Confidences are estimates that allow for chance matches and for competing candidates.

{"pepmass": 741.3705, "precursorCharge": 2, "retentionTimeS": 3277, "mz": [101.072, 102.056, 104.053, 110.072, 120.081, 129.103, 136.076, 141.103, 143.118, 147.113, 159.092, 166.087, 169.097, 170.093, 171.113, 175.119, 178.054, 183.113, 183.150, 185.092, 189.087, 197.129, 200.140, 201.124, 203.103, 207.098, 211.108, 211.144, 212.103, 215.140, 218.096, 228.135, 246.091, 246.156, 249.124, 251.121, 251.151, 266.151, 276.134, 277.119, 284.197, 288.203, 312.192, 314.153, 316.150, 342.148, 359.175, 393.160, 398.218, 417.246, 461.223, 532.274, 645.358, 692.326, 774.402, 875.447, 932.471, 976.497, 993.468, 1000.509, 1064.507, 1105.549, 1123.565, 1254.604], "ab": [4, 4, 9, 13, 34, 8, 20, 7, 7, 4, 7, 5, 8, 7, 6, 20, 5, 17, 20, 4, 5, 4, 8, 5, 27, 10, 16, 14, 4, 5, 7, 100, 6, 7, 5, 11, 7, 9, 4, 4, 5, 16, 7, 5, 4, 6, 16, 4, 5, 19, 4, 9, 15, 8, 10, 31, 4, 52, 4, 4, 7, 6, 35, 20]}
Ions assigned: [(175.119, "y1 +R"), (288.203, "y2 +L"), (417.246, "y3 +E"), (532.274, "y4 +D"), (645.358, "y5 +L"), (774.402, "y6 +E"), (875.447, "y7 +T"), (976.497, "y8 +T"), (1123.565, "y9 +F"), (1254.604, "y10 +M"), (228.135, "b2 +LN"), (359.175, "b3 +M"), (1105.549, "y9-H2O"), (211.108, "b2-NH3"), (342.148, "b3-NH3"), (200.140, "a2"), (185.092, "internal-TT-H2O"), (203.103, "internal-TT"), (218.096, "internal-NM-CO"), (246.091, "internal-NM"), (249.124, "internal-FT"), (393.160, "internal-NMF"), (102.056, "immonium E"), (104.053, "immonium M"), (120.081, "immonium F")]
Possible peptides:
1) LNMFTTELDELR (prob. 0.99)
Monoisotopic mass: 1480.7232 Da; Error: +2.2 ppm; Matched intensity: 63%; Backbone bonds with an ion: 10 of 11; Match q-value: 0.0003; Neutral mass: 1480.726 Da

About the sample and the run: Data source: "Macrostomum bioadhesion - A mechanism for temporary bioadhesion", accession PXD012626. The sample originates from Macrostomum lignano. Recorded for this sample: strain: DV1; material: tail tissue; extract: deglycosylated. The proteins had been digested by trypsin. MS2 spectra: HCD, acquired on Q Exactive.